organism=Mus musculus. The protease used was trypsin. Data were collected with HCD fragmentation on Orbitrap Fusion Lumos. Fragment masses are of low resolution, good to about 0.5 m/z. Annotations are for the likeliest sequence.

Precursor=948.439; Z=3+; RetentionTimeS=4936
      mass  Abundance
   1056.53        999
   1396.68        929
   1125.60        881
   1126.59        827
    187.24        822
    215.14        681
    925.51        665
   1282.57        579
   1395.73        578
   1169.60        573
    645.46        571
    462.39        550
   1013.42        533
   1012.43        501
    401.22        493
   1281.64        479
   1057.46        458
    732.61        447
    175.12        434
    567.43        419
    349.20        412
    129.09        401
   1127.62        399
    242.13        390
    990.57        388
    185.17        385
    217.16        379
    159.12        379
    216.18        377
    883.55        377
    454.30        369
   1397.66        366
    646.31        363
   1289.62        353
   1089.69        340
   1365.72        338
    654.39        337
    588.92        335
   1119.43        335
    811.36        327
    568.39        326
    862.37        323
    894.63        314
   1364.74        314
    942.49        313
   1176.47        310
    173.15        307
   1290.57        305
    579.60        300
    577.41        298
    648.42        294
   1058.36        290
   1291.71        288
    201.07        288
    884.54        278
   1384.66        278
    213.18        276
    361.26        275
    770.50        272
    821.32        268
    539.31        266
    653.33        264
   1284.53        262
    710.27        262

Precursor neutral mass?
2842.295 Da; that is (m/z − 1.00728) times 3.

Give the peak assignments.
y1 +R (175.12); y3 +SS (349.20); y4 +I (462.39); y5 +D (577.41); y6 +A (648.42); y7 +Y (811.36); y8 +N (925.51); y9 +M (1056.53); y10 +I (1169.60); y12 +SQ (1384.66); b4 (454.30); b10 (1176.47); b10++ (588.92); b11 +L (1289.62); b11++ (645.46); b16++ (894.63); prec-H2O+++ (942.49); y9 13C (1057.46); b11 13C (1290.57)

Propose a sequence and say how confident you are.
TSQHFNEMSNLVASQIMNYADISSR
Assignment confidence: high
Could also be: -

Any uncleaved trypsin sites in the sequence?
None present.

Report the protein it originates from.
Ras-specific guanine nucleotide-releasing factor 2 (Rasgrf2, P70392), residues 998 to 1022.